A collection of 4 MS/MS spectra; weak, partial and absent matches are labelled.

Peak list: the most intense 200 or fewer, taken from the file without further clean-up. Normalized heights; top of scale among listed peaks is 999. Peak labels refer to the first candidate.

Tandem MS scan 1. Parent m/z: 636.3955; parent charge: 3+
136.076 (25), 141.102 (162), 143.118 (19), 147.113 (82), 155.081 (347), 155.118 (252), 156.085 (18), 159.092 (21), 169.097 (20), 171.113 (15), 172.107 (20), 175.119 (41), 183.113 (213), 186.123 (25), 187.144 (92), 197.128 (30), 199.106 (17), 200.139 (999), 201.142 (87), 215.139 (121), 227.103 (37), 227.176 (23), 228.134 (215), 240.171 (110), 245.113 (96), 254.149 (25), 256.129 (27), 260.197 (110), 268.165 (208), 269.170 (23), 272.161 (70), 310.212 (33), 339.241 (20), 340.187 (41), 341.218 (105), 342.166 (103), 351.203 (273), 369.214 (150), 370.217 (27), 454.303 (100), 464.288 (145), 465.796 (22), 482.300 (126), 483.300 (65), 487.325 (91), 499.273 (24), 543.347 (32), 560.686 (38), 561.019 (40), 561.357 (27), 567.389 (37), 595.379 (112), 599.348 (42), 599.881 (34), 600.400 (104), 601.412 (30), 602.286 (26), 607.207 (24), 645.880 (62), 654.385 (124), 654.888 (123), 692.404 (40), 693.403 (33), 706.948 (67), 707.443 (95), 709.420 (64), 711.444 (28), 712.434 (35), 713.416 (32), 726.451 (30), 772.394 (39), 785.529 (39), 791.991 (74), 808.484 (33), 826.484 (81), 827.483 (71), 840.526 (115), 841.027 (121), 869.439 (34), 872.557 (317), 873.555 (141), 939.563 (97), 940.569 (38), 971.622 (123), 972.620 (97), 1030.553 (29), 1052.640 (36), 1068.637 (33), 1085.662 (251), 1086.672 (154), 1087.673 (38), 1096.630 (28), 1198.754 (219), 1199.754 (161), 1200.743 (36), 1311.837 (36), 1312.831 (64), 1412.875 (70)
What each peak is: y1 = 147.11, y2 = 260.20, y3 2+ = 187.14, y4 = 487.33, y5 = 600.40, y6 = 785.53, y7 = 872.56, y8 = 971.62, y9 = 1085.66, y9 2+ = 543.35, y10 = 1198.75, y10 2+ = 599.88, y11 = 1311.84, y12 = 1412.88, y12 2+ = 706.95, y14 2+ = 791.99, y15 2+ = 840.53, y15 3+ = 560.69, b2 = 228.13, b7 = 709.42, b12 2+ = 654.39, y9-NH3 = 1068.64, b7-NH3 = 692.40, b12-NH3 2+ = 645.88, a2 = 200.14, GI-CO internal = 143.12, PG internal = 155.08, GI internal = 171.11, IT-H2O internal = 197.13, IT internal = 215.14, LL internal = 227.18, GIT-H2O internal = 254.15, IPG internal = 268.17, GIT internal = 272.16, LLN internal = 341.22, PGIT internal = 369.21, LNIL internal = 454.30, PGITL internal = 482.30, PGITLL internal = 595.38, PG internal isotope = 156.09, a2 isotope = 201.14, IPG internal isotope = 269.17, PGIT internal isotope = 370.22, PGITL internal isotope = 483.30, y15 3+ isotope = 561.02, y15 3+ 2nd isotope = 561.36, b12 2+ isotope = 654.89, b7-NH3 isotope = 693.40, y15 2+ isotope = 841.03, y7 isotope = 873.56, y8 isotope = 972.62, y9 isotope = 1086.67, y9 2nd isotope = 1087.67, y10 isotope = 1199.75
Match: NIPGITLLNVSK[+57.0215]LNILK
Match confidence: 90%
Modified residues: carbamidomethylation on K12
Theoretical neutral mass: 1906.1615 Da
Precursor mass error: +1.6 ppm
Cleavages seen: 14 of 16

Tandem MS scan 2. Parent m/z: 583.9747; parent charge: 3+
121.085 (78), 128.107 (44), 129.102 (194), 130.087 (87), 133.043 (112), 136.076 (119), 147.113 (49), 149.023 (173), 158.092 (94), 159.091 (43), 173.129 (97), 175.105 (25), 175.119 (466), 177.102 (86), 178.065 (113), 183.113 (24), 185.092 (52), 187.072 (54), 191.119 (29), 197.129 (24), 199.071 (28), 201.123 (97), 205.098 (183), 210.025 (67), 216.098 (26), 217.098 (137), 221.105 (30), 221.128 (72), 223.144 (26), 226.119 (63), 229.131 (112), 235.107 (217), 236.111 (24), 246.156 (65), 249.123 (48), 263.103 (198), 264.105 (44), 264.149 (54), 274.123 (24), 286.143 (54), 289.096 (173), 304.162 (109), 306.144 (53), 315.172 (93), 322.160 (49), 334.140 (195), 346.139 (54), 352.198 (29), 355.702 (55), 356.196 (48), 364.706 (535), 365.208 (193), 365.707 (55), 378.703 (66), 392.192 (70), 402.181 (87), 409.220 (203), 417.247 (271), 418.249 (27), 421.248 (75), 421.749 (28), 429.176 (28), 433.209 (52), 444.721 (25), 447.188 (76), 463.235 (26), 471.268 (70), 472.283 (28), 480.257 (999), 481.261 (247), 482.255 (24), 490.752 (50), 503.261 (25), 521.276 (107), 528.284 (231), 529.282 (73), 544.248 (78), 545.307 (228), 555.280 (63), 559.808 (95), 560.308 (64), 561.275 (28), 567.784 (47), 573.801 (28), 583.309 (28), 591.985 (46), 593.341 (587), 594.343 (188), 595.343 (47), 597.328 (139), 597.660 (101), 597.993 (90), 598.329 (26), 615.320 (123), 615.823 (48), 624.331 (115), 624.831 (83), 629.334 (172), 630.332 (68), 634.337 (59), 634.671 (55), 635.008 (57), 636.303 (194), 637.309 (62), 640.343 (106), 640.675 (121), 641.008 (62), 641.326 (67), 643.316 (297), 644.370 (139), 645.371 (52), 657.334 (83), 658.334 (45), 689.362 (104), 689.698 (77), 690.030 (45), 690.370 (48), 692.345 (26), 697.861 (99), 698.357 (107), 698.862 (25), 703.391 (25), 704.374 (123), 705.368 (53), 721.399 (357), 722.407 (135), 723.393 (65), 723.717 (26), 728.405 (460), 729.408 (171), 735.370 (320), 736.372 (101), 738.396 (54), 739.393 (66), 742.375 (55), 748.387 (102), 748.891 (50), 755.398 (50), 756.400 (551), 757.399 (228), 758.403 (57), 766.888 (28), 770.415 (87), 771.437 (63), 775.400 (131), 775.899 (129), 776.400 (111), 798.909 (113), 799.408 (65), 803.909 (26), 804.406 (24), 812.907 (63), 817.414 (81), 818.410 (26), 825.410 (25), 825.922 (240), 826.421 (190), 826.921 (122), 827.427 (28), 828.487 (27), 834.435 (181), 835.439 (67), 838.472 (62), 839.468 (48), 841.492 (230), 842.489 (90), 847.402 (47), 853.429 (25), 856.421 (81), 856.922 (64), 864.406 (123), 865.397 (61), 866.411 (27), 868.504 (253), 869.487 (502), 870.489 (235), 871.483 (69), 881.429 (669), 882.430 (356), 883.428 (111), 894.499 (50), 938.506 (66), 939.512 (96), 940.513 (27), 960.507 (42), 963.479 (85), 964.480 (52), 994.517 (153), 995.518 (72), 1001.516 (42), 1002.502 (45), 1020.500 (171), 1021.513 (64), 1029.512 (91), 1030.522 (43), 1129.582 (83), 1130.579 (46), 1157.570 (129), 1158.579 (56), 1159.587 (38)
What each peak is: y1 = 175.12, y2 = 246.16, y3 = 409.22, y4 = 480.26, y5 = 593.34, y6 = 721.40, y7 = 881.43, y8 = 994.52, y12 2+ = 775.40, y13 2+ = 825.92, b2 = 201.12, b4 = 471.27, b5 = 643.32, b5 2+ = 322.16, b6 = 756.40, b6 2+ = 378.70, b7 = 869.49, b8 = 1029.51, b9 = 1157.57, y1-NH3 = 158.09, y2-NH3 = 229.13, y3-NH3 = 392.19, y4-NH3 = 463.24, y6-NH3 = 704.37, y7-NH3 = 864.41, y12-NH3 2+ = 766.89, y13-NH3 2+ = 817.41, b2-H2O = 183.11, b6-H2O = 738.40, a2 = 173.13, a5 = 615.32, a6 = 728.41, a7 = 841.49, a8 = 1001.52, a9 = 1129.58, TN internal = 216.10, AY internal = 235.11, IC[+57.0215] internal = 274.12, C[+57.0215]Q internal = 289.10, AYA internal = 306.14, IC[+57.0215]Q internal = 402.18, TNRD[+57.0215] internal = 544.25, Imm-C(cam) = 133.04, Imm-Y = 136.08, AY internal isotope = 236.11, y4 isotope = 481.26, y5 isotope = 594.34, y5 2nd isotope = 595.34, y6 isotope = 722.41, a6 isotope = 729.41, b6 isotope = 757.40, b6 2nd isotope = 758.40, y12 2+ isotope = 775.90, y12 2+ 2nd isotope = 776.40, y13 2+ isotope = 826.42, y13 2+ 2nd isotope = 826.92, y13 2+ 3rd isotope = 827.43, a7 isotope = 842.49, b7 isotope = 870.49, y7 isotope = 882.43, y7 2nd isotope = 883.43, y8 isotope = 995.52, b8 isotope = 1030.52, a9 isotope = 1130.58, b9 isotope = 1158.58, b9 2nd isotope = 1159.59
Match: VTNRD[+57.0215]IIC[+57.0215]QIAYAR
Match confidence: 75%

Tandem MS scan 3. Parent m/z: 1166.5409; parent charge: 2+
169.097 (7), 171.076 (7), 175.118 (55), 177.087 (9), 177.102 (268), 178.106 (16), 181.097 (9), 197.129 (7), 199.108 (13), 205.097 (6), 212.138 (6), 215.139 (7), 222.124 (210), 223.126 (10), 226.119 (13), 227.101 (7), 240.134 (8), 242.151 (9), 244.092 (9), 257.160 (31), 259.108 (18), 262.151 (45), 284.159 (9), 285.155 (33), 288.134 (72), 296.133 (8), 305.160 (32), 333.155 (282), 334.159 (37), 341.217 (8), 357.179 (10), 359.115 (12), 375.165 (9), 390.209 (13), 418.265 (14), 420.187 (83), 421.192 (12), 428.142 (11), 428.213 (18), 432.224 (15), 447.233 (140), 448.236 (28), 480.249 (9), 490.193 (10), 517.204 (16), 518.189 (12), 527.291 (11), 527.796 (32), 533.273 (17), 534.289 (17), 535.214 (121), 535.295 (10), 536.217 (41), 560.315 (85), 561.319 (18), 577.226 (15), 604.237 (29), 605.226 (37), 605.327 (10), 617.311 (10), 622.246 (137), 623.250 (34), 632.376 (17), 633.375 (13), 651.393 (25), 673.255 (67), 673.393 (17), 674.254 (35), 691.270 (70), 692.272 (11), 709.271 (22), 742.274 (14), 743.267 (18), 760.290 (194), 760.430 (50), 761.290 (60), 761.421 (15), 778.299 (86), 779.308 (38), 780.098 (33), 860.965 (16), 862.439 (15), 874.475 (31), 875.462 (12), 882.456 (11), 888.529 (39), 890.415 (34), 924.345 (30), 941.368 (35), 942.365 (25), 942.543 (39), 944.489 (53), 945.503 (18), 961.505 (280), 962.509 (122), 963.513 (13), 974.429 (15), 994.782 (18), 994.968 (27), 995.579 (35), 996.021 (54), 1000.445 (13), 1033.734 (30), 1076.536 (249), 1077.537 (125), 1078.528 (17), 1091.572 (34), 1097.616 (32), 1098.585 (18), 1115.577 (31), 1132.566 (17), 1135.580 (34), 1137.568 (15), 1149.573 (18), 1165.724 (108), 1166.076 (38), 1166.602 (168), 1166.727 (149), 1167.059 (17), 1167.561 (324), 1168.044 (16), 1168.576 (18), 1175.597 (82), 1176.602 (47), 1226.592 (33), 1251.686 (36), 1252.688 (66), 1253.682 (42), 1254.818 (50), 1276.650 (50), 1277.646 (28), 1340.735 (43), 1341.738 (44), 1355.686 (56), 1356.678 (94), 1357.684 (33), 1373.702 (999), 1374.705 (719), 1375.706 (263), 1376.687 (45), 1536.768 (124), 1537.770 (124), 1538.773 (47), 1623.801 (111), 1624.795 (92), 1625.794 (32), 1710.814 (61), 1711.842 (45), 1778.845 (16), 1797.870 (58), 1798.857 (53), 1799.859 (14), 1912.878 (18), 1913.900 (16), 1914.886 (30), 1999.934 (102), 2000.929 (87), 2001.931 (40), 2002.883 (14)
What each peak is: y1 = 175.12, y2 = 262.15, y3 = 390.21, y4 = 447.23, y5 = 560.32, y6 = 673.39, y7 = 760.43, y8 = 874.48, y9 = 961.51, y10 = 1076.54, y11 = 1175.60, y12 = 1276.65, y13 = 1373.70, y14 = 1536.77, y15 = 1623.80, y16 = 1710.81, y17 = 1797.87, y18 = 1912.88, y19 = 1999.93, b1 = 205.10, b2 = 333.16, b3 = 420.19, b4 = 535.21, b5 = 622.25, b6 = 709.27, y9-NH3 = 944.49, y13-H2O = 1355.69, y13-NH3 = 1356.68, b4-H2O = 517.20, b4-NH3 = 518.19, b5-H2O = 604.24, b5-NH3 = 605.23, b6-H2O = 691.27, b7-H2O = 778.30, b8-H2O = 941.37, a1 = 177.10, a2 = 305.16, PT-H2O internal = 181.10, PT internal = 199.11, a1 isotope = 178.11, b2 isotope = 334.16, b3 isotope = 421.19, y4 isotope = 448.24, b4 isotope = 536.22, y5 isotope = 561.32, b5 isotope = 623.25, b6-H2O isotope = 692.27, b7-H2O isotope = 779.31, b8-H2O isotope = 942.37, y9 isotope = 962.51, y9 2nd isotope = 963.51, y10 isotope = 1077.54, y11 isotope = 1176.60, y12 isotope = 1277.65, y13-NH3 isotope = 1357.68, y13 isotope = 1374.71, y13 2nd isotope = 1375.71, y14 isotope = 1537.77, y14 2nd isotope = 1538.77, y15 isotope = 1624.80, y15 2nd isotope = 1625.79, y19 isotope = 2000.93, y19 2nd isotope = 2001.93
Match: [+57.0215]-FQSDSSSYPTVDSNSLLGQSR
Match confidence: 60%

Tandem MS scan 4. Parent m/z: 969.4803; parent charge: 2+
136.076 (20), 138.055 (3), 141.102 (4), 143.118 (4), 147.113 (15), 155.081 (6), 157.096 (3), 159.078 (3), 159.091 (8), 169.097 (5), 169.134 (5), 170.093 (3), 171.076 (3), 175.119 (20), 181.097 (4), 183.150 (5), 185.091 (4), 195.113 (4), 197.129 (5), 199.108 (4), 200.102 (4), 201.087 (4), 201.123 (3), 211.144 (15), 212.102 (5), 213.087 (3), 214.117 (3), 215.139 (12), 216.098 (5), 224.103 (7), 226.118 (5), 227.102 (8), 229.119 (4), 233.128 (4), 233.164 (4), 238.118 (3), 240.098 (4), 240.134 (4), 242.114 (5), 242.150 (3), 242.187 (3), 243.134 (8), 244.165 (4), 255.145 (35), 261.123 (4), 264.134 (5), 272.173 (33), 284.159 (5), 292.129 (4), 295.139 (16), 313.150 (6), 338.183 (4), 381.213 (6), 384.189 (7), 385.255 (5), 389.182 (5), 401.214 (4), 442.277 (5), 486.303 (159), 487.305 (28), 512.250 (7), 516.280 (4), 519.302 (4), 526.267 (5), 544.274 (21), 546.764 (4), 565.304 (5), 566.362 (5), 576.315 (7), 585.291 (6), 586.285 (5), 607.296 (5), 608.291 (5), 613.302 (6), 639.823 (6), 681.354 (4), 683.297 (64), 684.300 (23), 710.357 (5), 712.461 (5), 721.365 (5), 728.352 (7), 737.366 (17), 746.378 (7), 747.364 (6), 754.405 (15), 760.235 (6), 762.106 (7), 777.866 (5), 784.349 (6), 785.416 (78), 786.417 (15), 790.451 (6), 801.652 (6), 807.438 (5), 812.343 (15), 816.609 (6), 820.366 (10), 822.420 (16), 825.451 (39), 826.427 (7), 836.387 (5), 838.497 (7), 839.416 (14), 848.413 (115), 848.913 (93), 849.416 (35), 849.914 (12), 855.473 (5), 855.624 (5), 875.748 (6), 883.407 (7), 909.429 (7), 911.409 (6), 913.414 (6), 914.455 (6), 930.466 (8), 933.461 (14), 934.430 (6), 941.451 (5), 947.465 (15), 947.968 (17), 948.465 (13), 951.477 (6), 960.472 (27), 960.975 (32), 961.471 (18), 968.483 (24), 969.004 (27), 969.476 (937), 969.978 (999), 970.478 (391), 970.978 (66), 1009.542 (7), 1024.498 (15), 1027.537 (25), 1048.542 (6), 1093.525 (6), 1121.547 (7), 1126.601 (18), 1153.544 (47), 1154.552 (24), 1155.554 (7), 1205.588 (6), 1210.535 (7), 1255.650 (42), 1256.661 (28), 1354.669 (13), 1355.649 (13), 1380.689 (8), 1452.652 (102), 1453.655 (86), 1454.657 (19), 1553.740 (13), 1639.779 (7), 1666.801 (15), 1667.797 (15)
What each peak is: y1 = 175.12, y2 = 272.17, y3 = 385.26, y4 = 486.30, y7 = 785.42, y8 = 914.46, y9 = 1027.54, y10 = 1126.60, y11 = 1255.65, y13 2+ = 746.38, y15 2+ = 848.41, b2 = 243.13, b6 = 683.30, b7 = 812.34, b8 = 911.41, b9 = 1024.50, b10 = 1153.54, b13 = 1452.65, b15 = 1666.80, y2-NH3 = 255.15, y9-H2O = 1009.54, y13-H2O 2+ = 737.37, y15-H2O 2+ = 839.42, a2 = 215.14, a7 = 784.35, precursor-H2O 2+ = 960.47, precursor 2+ = 969.48, GV internal = 157.10, LP-CO internal = 183.15, PS internal = 185.09, EP-CO internal = 199.11, EV-CO internal = 201.12, LP internal = 211.14, EP internal = 227.10, EV internal = 229.12, y4 isotope = 487.31, b6 isotope = 684.30, y7 isotope = 786.42, y15 2+ isotope = 848.91, y15 2+ 2nd isotope = 849.42, y15 2+ 3rd isotope = 849.91, precursor-H2O 2+ isotope = 960.98, precursor-H2O 2+ 2nd isotope = 961.47, precursor 2+ isotope = 969.98, precursor 2+ 2nd isotope = 970.48, precursor 2+ 3rd isotope = 970.98, b10 isotope = 1154.55, b10 2nd isotope = 1155.55, y11 isotope = 1256.66, b13 isotope = 1453.66, b13 2nd isotope = 1454.66, b15 isotope = 1667.80
Match: IEFGVDEVIEPSDTLPR and a sodium ion in place of a proton (+21.982 Da), position not fixed by the fragments
Match confidence: 90%

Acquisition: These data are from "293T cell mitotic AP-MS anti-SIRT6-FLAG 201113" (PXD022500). The origin of the sample is Homo sapiens. The study asks how SIRT6 and the anaphase-promoting complex (APC/C) regulate each other during mitosis. HEK293T cells stably expressing FLAG-tagged SIRT6 or an empty vector were arrested in mitosis with paclitaxel, and anti-FLAG immunoprecipitates were analysed by affinity purification mass spectrometry to find SIRT6 interaction partners. Paclitaxel-arrested 293T cells lysed, anti-FLAG immunoprecipitation, SDS-PAGE, in-gel tryptic digestion; nano-LC C18 120 min gradient, Q Exactive HF-X DDA, ion trap CID MS/MS; Sequest HT/Proteome Discoverer and SAINT scoring. Sample conditions: strain: HEK293T; material: cells; treatment: paclitaxel (mitotic arrest); time: mitosis; medium: DMEM with 10% fetal bovine serum; extract: anti-FLAG immunoprecipitation, in-gel digest. Protease used: trypsin. Dissociation method: HCD.